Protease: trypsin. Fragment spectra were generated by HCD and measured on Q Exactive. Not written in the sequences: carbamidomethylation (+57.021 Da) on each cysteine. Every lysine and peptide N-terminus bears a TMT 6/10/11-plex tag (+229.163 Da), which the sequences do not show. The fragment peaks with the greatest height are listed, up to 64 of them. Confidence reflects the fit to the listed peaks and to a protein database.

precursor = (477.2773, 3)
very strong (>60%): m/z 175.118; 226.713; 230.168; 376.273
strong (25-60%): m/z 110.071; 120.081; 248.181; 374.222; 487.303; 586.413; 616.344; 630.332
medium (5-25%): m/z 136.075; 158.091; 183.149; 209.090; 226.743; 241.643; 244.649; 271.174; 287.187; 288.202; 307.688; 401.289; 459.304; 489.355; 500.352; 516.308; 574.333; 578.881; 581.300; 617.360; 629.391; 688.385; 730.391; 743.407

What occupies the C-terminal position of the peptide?
It is arginine (R).

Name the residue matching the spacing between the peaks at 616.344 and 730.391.
The gap equals 114.047 and corresponds to asparagine (N), which has a residue mass of 114.043.

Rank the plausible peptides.
SGLENAEVLIR, 0.99

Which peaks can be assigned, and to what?
175.118 y1; 230.168 intact tag; 487.303 b3; 374.222 b2; 616.344 b4; 500.352 y4; 730.391 b5; 288.202 y2; 629.391 y5; 459.304 a3; 401.289 y3; 271.174 y2-NH3; 158.091 y1-NH3

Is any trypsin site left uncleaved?
None.

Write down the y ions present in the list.
y1, y2, y3, y4 and y5.

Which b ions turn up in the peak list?
b2, b3, b4 and b5.

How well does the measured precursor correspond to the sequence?
The expected m/z is 477.2786, making the error -2.7 ppm.